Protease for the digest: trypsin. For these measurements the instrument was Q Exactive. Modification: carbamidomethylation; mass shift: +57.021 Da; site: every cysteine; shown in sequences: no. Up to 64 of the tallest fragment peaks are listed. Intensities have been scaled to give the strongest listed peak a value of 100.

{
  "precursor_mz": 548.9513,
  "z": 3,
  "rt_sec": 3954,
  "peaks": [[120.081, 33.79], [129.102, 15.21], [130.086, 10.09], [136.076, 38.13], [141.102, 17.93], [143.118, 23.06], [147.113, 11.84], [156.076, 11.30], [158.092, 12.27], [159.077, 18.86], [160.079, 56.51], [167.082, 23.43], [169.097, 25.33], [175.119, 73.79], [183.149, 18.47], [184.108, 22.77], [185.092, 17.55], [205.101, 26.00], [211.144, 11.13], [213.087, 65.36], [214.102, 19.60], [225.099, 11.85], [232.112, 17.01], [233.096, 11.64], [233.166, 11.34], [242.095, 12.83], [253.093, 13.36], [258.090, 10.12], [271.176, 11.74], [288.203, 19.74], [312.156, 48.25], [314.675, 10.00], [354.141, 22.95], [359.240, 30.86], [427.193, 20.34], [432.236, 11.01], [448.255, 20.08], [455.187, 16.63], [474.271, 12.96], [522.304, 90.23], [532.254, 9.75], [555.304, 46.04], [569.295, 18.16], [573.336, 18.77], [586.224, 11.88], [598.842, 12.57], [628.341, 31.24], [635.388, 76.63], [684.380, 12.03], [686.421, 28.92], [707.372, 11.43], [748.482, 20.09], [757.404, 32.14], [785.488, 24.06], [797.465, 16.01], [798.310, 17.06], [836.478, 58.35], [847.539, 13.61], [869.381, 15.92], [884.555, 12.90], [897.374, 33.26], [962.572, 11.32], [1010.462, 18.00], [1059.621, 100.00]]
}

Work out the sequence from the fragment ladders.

The neutral mass is 1643.832 Da for the 3+ precursor at m/z 548.9513.

We read the y series from the C-terminus, starting from water plus a proton (19.018):
y1 175.119: +156.101 = R
y2 288.203: +113.084 = L/I
y3 359.240: +71.037 = A
y4 522.304: +163.064 = Y
y5 635.388: +113.084 = L/I
y7 847.539: +212.151 = a gap consistent with L/I + V
y8 962.572: +115.033 = D
y9 1059.621: +97.049 = P
MH+ - last y ion: 585.22 = an unread stretch

Reading the b ions from the N-terminus, with a proton (1.007) as the start:
b2 233.096: +232.089 = a gap consistent with M + T
b ion 586.224: +353.128 = an unread stretch
b ion 798.310: +212.086 = a gap consistent with D + P
b ion 897.374: +99.064 = V
b ion 1010.462: +113.088 = L/I

The steps fix (232.089 Da)(353.128 Da)PDVLLYALR, where a mass stands for residues that they leave open. Read L as L or I.

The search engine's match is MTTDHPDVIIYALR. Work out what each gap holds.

- MT: calculated 232.088, observed 232.089
- TDH: calculated 353.134, observed 353.128
Peptide mass: 1643.834 Da (calculated).

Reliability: firm, 99%
Marked peaks: 136.076 is Imm-Y | 158.092 is y1-NH3 | 175.119 is y1 | 185.092 is PD-CO internal | 205.101 is a2 | 213.087 is PD internal | 225.099 is DH-CO internal | 233.096 is b2 | 253.093 is DH internal | 271.176 is y2-NH3 | 288.203 is y2 | 312.156 is PDV internal | 354.141 is TDH internal | 359.240 is y3 | 455.187 is TTDH internal | 522.304 is y4 | 586.224 is b5 | 598.842 is y10++ | 635.388 is y5 | 757.404 is y13++ | 798.310 is b7 | 847.539 is y7 | 869.381 is a8 | 897.374 is b8 | 962.572 is y8 | 1010.462 is b9 | 1059.621 is y9